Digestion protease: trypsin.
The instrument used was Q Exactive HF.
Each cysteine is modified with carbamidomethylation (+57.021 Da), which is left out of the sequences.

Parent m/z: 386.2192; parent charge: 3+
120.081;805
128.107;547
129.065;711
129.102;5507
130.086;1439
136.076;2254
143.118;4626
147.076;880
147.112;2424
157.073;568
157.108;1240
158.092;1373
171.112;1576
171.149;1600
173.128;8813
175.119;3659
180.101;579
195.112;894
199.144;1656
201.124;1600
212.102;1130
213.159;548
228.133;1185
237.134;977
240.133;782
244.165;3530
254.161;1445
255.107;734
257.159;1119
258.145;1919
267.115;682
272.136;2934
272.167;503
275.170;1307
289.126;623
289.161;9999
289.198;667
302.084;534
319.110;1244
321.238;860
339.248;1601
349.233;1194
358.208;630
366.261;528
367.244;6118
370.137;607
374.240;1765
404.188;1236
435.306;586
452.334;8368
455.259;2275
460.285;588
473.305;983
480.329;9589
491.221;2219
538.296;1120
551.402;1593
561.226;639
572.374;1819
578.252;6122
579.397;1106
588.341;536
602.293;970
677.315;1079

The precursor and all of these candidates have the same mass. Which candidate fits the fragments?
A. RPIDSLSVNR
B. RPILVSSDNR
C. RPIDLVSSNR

Option B: RPILVSSDNR. Matching b and y ions: 5 for A, 10 for B and 4 for C.

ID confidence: 99%
Ion assignments: y1-H2O 157.108; y1-NH3 158.092; y1 175.119; b2-NH3 237.134; b2 254.161; y2-NH3 272.136; y2 289.161; a3 339.248; b3-H2O 349.233; b3 367.244; y3 404.188; a4 452.334; b4 480.329; y4 491.221; a5 551.402; y5-NH3 561.226; y5 578.252; b5 579.397; y6 677.315